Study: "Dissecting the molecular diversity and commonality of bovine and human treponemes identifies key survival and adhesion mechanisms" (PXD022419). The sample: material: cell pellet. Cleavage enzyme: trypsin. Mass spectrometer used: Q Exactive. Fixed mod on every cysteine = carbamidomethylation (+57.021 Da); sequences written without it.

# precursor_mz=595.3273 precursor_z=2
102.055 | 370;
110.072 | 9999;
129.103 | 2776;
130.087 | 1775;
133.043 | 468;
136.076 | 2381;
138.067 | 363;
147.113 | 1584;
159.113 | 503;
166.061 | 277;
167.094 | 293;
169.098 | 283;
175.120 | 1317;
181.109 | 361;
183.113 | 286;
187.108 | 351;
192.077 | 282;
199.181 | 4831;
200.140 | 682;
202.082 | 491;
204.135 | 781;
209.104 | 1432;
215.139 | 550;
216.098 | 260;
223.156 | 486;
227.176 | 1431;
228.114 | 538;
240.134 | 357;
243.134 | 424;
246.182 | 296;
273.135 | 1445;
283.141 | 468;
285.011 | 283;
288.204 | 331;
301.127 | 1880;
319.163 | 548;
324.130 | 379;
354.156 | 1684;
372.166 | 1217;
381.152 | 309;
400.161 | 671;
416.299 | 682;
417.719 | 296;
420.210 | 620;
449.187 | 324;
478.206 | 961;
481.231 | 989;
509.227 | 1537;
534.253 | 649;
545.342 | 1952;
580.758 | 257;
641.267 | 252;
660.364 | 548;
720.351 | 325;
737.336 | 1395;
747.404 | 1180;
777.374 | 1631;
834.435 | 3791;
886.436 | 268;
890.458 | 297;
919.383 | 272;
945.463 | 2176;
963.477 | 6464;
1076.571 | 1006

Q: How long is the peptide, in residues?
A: A total of 10 residues.

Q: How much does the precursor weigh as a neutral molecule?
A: The neutral mass is 1188.640 Da, from (m/z − 1.00728) × 2.

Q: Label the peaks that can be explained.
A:
y1 175.120
y2 288.204
y3 416.299
y4 545.342
y5 660.364
y6 747.404
y7 834.435
y7++ 417.719
y8 963.477
y9 1076.571
b2 227.176
y8-H2O 945.463
a2 199.181
E immonium 102.055

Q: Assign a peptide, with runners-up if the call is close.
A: LLESSDEKIR
Confidence: 99%
Close rivals: n/a

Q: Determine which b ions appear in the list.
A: b2.

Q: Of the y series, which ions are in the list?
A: y1, y2, y3, y4, y5, y6, y7, y8 and y9.